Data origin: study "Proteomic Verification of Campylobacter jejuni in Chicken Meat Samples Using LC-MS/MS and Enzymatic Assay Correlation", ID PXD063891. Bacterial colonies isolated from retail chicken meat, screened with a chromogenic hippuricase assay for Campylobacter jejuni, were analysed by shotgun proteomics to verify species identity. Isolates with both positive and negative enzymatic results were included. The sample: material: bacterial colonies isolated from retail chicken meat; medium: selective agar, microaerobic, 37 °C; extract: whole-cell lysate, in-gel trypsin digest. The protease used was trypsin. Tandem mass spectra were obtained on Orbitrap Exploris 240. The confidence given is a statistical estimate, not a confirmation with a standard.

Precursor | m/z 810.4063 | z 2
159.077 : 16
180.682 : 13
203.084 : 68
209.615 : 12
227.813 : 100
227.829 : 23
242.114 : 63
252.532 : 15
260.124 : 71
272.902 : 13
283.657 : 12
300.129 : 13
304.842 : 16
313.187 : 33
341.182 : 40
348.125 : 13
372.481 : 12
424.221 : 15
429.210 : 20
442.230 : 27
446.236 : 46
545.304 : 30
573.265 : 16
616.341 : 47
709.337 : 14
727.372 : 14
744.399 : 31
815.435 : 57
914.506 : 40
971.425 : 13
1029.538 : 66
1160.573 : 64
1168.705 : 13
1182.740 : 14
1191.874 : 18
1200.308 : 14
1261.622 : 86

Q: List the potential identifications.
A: TGTVTMDVAQAVNNAK
Confidence: confident

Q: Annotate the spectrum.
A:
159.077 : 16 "b2+"
180.682 : 13 "unassigned"
203.084 : 68 "unassigned"
209.615 : 12 "unassigned"
227.813 : 100 "unassigned"
227.829 : 23 "unassigned"
242.114 : 63 "b3-H2O+"
252.532 : 15 "unassigned"
260.124 : 71 "b3+"
272.902 : 13 "unassigned"
283.657 : 12 "unassigned"
300.129 : 13 "int. NNA"
304.842 : 16 "unassigned"
313.187 : 33 "unassigned"
341.182 : 40 "b4-H2O+"
348.125 : 13 "int. TMD"
372.481 : 12 "unassigned"
424.221 : 15 "unassigned"
429.210 : 20 "y4-NH3+"
442.230 : 27 "b5-H2O+"
446.236 : 46 "y4+"
545.304 : 30 "y5+"
573.265 : 16 "b6-H2O+"
616.341 : 47 "y6+"
709.337 : 14 "unassigned"
727.372 : 14 "y7-NH3+"
744.399 : 31 "y7+"
815.435 : 57 "y8+"
914.506 : 40 "y9+"
971.425 : 13 "unassigned"
1029.538 : 66 "y10+"
1160.573 : 64 "y11+"
1168.705 : 13 "unassigned"
1182.740 : 14 "unassigned"
1191.874 : 18 "unassigned"
1200.308 : 14 "unassigned"
1261.622 : 86 "y12+"

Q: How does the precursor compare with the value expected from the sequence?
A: A theoretical m/z of 810.4065 puts the error at -0.3 ppm.

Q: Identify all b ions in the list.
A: b2 and b3.